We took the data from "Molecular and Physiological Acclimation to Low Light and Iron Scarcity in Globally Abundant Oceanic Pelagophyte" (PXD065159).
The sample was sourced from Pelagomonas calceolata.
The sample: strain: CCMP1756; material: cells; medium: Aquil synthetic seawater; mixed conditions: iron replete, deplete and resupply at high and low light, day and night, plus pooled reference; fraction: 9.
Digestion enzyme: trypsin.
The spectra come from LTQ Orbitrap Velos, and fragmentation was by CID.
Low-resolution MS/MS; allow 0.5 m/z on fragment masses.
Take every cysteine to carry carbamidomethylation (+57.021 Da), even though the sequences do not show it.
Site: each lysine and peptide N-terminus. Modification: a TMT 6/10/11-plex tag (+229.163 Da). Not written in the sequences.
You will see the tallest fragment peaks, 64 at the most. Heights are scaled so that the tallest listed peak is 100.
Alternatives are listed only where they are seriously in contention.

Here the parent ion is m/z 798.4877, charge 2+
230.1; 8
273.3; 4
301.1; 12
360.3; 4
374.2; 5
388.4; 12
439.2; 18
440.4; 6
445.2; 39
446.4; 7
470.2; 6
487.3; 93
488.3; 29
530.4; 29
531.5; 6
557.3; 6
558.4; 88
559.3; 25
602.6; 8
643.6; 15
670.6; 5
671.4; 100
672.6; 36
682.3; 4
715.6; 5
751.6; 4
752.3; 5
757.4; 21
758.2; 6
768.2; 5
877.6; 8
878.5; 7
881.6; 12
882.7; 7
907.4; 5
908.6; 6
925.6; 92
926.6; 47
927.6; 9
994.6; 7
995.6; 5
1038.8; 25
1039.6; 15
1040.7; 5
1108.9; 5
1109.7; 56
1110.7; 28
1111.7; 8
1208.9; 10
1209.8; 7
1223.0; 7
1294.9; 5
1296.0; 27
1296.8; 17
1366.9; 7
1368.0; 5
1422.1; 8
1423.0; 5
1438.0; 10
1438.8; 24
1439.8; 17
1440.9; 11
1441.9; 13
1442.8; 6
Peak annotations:
374.2 → y3 +AQR
487.3 → y4 +L
925.6 → y8
1038.8 → y9 +I
1208.9 → y11 +GI
1296.0 → y12 +S
301.1 → b1 +A
388.4 → b2 +S
445.2 → b3 +G
558.4 → b4 +I
671.4 → b5 +I
881.6 → b7 +PL
994.6 → b8 +L
1109.7 → b9 +D
1422.1 → b12 +LAQ
470.2 → y4-NH3
908.6 → y8-NH3
273.3 → a1
360.3 → a2
530.4 → a4
643.6 → a5
446.4 → b3 M+1
488.3 → y4 M+1
559.3 → b4 M+1
672.6 → b5 M+1
882.7 → b7 M+1
926.6 → y8 M+1
995.6 → b8 M+1
1110.7 → b9 M+1
1209.8 → y11 M+1
1423.0 → b12 M+1
Sequence: ASGIIPLLDLAQR
Confidence in the match: very strong, 99%
Mass error: -0.1 ppm; Intensity explained: 74%; Backbone bonds with an ion: 10 of 12; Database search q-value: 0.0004